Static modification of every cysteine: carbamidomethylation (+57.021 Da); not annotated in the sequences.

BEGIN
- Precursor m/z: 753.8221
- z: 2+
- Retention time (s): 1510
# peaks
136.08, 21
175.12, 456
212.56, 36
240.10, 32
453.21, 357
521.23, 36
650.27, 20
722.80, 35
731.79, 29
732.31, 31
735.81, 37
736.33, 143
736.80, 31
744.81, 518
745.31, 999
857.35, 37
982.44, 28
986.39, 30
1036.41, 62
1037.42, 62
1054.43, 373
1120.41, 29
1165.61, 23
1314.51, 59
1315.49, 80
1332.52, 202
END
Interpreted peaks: no assignments
Best candidate: unknown

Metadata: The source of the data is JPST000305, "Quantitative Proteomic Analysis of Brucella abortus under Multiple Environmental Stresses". The sample was obtained from Brucella abortus. Sample conditions: strain: 104-M; material: cells. Peptides were produced with trypsin as the protease. The mass spectrometer used for acquisition was Q Exactive.